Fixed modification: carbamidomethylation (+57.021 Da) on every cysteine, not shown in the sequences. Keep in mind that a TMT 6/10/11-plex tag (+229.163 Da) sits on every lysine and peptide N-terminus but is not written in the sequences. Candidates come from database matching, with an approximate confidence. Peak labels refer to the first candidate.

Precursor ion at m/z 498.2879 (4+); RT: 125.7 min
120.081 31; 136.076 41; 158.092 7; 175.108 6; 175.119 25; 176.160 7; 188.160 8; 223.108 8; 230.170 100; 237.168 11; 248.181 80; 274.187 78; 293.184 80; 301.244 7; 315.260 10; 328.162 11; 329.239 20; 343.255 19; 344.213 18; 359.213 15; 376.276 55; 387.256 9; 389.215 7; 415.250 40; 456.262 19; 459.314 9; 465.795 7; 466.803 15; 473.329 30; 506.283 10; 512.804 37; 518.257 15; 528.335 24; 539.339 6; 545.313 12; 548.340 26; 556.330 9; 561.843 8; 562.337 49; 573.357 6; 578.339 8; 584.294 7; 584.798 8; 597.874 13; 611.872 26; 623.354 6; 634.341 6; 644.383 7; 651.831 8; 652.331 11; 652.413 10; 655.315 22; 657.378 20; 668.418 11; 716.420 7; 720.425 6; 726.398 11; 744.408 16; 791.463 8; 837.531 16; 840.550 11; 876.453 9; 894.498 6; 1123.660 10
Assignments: {"y1 +R": 175.119, "y2 +V": 274.187, "y3 +D": 389.215, "y4 +E": 518.257, "y5 +H": 655.315, "y5 2+": 328.162, "b1 +V": 329.239, "b6 2+": 456.262, "b7 2+ +L": 512.804, "b8 +V": 1123.660, "b8 2+": 562.337, "b9 2+ +V": 611.872, "b10 2+ +L": 668.418, "y1-NH3": 158.092, "a1": 301.244, "whole tag": 230.170}
Putative peptide: VPEREALVVLHEDVR (0.99)
Modified residues: only the fixed ones | Chemical formula: C85[13C]4H149N24[15N]O26 | Mass error: +0.7 ppm | Explained intensity: 36% | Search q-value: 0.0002 | Protein match: Medium-chain acyl-CoA ligase ACSF2, mitochondrial (ACSF2, Q96CM8) | Measured neutral mass: 1989.122 Da

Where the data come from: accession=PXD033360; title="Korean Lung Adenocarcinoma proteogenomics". The sample was sourced from Homo sapiens. Conditions of this sample: material: lung tissue; clinical group: never-smoker lung adenocarcinoma without EGFR or ALK alteration; extract: tryptic peptides, high-pH reversed-phase fraction, global proteome; fraction: 4. The protein sample was treated with trypsin for digestion. Fragmentation: HCD; instrument: Q Exactive.